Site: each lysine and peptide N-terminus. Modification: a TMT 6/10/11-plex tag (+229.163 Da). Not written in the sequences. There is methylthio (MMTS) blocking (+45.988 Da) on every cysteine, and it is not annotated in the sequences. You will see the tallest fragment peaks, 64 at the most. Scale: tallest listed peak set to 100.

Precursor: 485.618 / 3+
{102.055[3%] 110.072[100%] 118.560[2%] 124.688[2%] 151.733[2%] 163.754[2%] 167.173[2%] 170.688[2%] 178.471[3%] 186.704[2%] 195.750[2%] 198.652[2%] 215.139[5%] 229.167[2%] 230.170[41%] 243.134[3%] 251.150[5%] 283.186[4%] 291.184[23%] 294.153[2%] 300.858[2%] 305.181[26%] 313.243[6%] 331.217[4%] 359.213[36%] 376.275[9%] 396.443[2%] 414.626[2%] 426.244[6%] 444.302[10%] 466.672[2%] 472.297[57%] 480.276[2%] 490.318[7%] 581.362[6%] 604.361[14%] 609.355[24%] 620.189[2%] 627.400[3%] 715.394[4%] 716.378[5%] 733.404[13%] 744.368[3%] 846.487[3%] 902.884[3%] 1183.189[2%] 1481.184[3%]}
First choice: EIHLENNK (very high, 99%)
Mods: only the fixed ones
Chemical formula: C58[13C]8H109N15[15N]2O19
Monoisotopic mass: 1453.8295 Da
Bond coverage: 7 of 7
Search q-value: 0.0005
Protein match: Asporin (ASPN, G1U4P8)
Observed mass: 1453.832 Da
Stretches of unproven order: none
Peak labels:
376.275	y1
490.318	y2
604.361	y3
733.404	y4
846.487	y5
359.213	b1
472.297	b2
609.355	b3
305.181	b3(2+)
426.244	b5(2+)
715.394	y4-18
716.378	y4-17
331.217	a1
444.302	a2
581.362	a3
215.139	int. LE-28
243.134	int. LE
251.150	int. IH
102.055	imm E
110.072	imm H
230.170	cleaved tag

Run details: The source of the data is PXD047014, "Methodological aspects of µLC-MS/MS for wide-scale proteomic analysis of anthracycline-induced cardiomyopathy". Sample organism: Oryctolagus cuniculus. Recorded for this sample: strain: New Zealand White; material: left ventricular myocardium; tmt channels: daunorubicin-treated and saline control, 3 animals each. Enzymatic digestion was performed using trypsin. Spectra were recorded on Q Exactive using HCD fragmentation.